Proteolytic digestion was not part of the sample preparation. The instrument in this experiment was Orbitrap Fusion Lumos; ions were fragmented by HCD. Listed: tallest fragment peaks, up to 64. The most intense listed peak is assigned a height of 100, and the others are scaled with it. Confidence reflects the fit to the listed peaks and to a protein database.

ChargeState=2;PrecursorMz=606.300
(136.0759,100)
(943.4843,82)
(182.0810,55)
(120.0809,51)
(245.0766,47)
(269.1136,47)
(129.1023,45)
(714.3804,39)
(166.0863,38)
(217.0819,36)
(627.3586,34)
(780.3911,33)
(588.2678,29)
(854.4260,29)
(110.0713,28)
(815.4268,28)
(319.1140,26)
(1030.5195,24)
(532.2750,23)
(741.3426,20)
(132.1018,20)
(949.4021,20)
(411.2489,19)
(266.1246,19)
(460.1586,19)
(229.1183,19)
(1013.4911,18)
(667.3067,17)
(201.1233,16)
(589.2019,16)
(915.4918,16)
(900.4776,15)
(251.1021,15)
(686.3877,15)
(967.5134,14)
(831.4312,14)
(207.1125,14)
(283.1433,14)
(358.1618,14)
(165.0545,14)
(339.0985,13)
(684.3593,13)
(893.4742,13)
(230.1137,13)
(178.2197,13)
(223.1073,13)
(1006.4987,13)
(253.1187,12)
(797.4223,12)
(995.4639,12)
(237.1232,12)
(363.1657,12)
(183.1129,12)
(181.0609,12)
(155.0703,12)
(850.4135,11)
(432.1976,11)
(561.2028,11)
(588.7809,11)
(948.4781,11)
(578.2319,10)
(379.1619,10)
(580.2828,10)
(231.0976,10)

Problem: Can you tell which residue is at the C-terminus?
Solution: Y (tyrosine).

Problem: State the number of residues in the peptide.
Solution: Length: 10 residues.

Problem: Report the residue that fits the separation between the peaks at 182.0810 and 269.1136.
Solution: The two peaks differ by 87.0326; this matches serine (S), residue mass 87.0320.

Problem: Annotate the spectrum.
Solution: Y immonium at 136.0759, b8 at 943.4843, y1 at 182.0810, b2 at 245.0766, y2 at 269.1136, b6 at 714.3804, a2 at 217.0819, b7 at 815.4268, b9 at 1030.5195, b9-NH3 at 1013.4911, SL internal at 201.1233, a8 at 915.4918, y2-H2O at 251.1021, a6 at 686.3877, y8 at 967.5134, b3 at 358.1618, TQ internal at 230.1137, b7-H2O at 797.4223, SL-H2O internal at 183.1129, y3-H2O at 379.1619

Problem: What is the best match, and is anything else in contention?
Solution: DELRSLTQSY
Confidence: near certain

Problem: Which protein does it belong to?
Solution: Nuclear pore complex protein Nup98-Nup96 (NUP98, P52948), residues 1799 to 1808.

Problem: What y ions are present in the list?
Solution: y1, y2 and y8.

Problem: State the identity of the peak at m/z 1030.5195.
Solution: m/z 1030.5195 is labelled b9, which refers to the first 9 residues (DELRSLTQS), charge 1+.